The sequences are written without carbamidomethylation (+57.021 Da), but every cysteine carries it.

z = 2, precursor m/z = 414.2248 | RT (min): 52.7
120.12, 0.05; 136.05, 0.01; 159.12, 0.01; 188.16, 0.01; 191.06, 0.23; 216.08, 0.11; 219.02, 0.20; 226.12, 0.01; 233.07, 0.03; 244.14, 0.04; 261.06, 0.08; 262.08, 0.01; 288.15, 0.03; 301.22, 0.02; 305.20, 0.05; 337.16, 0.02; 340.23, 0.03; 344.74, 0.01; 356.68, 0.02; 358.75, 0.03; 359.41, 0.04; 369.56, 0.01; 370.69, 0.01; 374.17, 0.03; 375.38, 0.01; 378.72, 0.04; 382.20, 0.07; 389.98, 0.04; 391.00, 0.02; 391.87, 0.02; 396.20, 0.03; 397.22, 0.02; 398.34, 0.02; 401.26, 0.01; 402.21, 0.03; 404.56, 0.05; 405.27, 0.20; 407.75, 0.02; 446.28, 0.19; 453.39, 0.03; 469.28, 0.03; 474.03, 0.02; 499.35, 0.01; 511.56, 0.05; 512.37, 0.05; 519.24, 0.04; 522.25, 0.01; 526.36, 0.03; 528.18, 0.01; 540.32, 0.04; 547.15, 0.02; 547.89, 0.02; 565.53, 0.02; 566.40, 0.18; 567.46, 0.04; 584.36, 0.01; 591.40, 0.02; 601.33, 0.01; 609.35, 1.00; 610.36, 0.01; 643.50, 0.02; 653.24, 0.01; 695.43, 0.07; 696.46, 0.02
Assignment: AFYSAIR
Assignment confidence: confident
Mods: none; Chemical formula: C39H58N10O10; Precursor error: +1.6 ppm; Intensity explained: 58%; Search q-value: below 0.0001; Protein's organism: Staphylococcus aureus; Precursor neutral mass: 826.435 Da; Order taken from the database: A1-F2, I6-R7
Peak assignments:
ion	m/z
y5	609.35
a2	191.06
b2	219.02
prec-18(2+)	405.27
y4	446.28
b3	382.20
F immonium	120.12
b5	540.32
y3	359.41
y2	288.15
b4	469.28
y5-18	591.40
y5 iso1	610.36

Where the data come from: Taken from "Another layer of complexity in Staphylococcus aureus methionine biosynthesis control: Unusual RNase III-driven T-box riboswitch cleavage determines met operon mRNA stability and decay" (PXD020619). The sample was prepared from Staphylococcus aureus subsp. aureus str. Newman. The proteins underwent trypsin digestion. These are CID spectra. MS2 resolution: low (0.5 m/z tolerance).